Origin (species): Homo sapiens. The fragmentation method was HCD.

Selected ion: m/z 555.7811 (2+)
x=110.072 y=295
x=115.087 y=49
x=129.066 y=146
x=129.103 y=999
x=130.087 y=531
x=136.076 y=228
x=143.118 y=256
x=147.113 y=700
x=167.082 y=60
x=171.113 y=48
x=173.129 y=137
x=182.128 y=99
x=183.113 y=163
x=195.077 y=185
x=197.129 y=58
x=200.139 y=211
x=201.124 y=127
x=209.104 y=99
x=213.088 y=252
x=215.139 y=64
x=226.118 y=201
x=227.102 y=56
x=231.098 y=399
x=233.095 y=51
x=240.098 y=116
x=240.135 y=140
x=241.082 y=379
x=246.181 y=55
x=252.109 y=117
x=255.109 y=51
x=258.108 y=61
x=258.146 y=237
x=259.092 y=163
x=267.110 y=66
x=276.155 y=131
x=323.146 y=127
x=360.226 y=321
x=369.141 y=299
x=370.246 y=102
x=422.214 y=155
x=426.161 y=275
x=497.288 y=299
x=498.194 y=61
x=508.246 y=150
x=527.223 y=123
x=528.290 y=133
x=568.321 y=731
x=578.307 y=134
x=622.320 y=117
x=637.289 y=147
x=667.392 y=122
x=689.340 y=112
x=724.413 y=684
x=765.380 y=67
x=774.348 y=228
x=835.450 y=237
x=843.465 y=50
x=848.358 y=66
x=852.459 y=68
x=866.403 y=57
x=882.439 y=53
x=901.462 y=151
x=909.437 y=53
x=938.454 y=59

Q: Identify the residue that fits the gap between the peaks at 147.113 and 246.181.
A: It works out to 99.068, which fits valine (V) (residue mass 99.068).

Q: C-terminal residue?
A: Residue: lysine (K).

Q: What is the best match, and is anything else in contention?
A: EEQGVAHNVK
Conf.: 99%

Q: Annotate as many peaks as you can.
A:
- 147.113: y1
- 246.181: y2
- 360.226: y3
- 497.288: y4
- 568.321: y5
- 667.392: y6
- 724.413: y7
- 852.459: y8
- 259.092: b2
- 129.103: y1-18
- 130.087: y1-17
- 276.155: y5-17^2
- 835.450: y8-17
- 241.082: b2-18
- 369.141: b3-18
- 426.161: b4-18
- 848.358: b8-17
- 231.098: a2
- 143.118: int. VA-28
- 171.113: int. VA
- 209.104: int. AH
- 240.098: int. EQ-18
- 252.109: int. HN
- 258.108: int. EQ
- 323.146: int. AHN
- 422.214: int. VAHN
- 110.072: H immonium